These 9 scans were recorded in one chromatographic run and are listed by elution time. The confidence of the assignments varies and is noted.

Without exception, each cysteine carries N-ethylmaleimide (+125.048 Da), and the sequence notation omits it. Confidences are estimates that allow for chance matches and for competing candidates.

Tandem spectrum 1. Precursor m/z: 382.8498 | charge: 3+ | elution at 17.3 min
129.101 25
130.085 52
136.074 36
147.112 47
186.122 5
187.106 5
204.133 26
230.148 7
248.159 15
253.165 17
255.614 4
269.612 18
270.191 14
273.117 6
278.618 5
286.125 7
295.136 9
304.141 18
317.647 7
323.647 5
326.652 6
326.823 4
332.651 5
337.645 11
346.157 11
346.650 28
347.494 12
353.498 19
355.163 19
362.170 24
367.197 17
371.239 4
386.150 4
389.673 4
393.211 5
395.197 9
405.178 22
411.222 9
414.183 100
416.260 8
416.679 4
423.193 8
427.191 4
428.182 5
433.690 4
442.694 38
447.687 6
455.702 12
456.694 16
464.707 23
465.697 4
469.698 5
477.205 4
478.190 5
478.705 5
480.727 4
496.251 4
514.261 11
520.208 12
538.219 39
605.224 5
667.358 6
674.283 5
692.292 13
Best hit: none found

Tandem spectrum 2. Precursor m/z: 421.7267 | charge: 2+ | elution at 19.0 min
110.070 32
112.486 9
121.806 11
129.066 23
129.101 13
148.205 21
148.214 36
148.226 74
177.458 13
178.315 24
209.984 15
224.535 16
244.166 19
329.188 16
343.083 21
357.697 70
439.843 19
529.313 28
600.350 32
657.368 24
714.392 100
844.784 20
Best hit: none found

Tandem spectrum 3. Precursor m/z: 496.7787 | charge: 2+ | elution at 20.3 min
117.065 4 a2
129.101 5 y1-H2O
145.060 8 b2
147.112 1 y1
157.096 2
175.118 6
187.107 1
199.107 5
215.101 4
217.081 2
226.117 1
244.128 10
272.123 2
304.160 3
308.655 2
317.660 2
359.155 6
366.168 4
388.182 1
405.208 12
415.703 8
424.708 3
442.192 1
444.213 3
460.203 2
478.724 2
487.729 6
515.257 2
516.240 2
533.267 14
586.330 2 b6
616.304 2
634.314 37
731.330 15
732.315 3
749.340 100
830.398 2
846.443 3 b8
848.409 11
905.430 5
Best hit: SGRLATPYK [very low]

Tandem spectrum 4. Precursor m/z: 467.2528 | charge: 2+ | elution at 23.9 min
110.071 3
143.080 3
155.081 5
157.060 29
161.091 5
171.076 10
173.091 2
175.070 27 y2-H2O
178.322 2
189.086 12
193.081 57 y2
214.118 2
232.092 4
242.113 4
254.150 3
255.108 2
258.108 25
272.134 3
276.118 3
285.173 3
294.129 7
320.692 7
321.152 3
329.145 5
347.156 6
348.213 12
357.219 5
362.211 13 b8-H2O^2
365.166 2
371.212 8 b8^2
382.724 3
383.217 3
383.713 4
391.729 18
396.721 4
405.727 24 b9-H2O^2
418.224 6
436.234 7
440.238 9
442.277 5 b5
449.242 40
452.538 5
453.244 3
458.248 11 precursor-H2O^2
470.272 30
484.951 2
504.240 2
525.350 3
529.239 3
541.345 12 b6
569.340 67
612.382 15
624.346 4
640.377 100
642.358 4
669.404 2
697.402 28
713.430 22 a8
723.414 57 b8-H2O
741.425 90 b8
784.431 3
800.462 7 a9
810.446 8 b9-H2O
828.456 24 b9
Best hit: GKGKAVEASS [very low]

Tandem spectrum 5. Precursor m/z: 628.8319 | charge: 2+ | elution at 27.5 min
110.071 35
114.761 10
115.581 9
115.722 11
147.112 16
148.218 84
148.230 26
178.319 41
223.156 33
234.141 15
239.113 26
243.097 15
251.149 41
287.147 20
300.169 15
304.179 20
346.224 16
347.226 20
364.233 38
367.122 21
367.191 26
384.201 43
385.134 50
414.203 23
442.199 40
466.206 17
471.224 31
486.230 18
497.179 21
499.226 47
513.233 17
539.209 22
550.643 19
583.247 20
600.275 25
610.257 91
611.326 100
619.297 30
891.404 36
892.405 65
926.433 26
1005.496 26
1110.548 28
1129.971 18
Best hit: none found

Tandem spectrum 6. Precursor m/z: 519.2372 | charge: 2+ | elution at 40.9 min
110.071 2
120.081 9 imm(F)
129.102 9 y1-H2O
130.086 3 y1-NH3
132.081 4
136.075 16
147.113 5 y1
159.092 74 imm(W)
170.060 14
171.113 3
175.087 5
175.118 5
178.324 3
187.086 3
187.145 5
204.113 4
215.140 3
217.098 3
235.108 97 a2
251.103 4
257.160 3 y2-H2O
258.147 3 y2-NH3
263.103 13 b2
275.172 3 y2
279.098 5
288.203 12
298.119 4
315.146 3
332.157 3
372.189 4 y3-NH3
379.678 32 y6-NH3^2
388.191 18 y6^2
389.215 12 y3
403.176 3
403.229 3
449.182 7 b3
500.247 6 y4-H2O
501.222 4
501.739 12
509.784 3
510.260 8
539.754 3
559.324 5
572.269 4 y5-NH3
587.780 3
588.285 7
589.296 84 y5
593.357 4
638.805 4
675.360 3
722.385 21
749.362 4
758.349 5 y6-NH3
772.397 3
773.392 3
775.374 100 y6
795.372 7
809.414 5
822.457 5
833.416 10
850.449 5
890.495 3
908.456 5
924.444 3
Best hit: DFWAENQK [medium]

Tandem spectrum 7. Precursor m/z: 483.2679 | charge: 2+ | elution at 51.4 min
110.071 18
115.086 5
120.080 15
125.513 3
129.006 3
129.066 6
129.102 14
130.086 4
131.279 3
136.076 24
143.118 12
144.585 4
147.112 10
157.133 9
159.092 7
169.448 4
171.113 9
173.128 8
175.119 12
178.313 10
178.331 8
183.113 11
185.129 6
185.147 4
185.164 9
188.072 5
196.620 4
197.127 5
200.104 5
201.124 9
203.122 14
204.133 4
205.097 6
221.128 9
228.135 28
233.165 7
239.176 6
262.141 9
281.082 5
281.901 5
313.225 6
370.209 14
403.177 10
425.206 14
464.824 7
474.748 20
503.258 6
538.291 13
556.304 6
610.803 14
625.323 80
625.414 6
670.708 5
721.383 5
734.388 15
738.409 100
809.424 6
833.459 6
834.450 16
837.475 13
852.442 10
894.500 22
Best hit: no reliable match

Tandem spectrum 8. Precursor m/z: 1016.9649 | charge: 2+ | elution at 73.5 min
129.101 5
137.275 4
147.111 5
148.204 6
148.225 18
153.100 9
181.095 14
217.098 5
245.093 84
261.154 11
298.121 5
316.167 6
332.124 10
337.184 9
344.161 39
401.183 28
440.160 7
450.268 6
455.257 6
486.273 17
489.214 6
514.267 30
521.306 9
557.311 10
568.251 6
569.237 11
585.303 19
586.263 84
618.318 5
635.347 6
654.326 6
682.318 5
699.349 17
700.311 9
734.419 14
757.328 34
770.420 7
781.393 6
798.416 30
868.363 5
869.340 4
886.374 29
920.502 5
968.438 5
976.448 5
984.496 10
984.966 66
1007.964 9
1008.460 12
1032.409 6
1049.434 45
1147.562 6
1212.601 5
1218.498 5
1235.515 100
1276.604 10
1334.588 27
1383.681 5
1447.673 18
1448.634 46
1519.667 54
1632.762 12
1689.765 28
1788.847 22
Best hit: unknown

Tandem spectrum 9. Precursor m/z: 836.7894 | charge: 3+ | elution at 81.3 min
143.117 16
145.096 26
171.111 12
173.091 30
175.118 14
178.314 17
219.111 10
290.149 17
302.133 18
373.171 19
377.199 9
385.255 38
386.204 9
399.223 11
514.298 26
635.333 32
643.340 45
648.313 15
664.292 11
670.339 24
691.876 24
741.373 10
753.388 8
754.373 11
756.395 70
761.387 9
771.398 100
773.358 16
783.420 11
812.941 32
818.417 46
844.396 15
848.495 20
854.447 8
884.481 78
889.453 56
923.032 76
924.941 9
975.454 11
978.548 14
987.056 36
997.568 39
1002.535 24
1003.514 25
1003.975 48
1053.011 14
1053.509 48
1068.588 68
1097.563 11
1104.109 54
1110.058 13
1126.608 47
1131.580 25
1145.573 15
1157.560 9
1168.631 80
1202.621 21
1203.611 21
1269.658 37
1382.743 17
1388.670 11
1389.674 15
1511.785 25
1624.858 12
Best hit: not identified

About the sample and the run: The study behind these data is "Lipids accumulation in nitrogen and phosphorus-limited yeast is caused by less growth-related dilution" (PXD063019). The study's record names Yarrowia lipolytica and Rhodotorula toruloides. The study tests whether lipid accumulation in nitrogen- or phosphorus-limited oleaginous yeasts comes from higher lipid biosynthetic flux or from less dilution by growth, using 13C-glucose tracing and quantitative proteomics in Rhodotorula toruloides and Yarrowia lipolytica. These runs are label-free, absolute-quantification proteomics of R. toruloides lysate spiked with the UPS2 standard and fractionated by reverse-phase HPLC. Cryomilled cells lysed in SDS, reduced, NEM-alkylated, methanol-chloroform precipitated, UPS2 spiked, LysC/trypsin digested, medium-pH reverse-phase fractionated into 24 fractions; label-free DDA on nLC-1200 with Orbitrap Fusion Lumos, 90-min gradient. Sample conditions: strain: IFO0880; material: cells; method: label-free data-dependent acquisition, Orbitrap Fusion Lumos. The digesting enzyme was trypsin. Precursors were fragmented using HCD.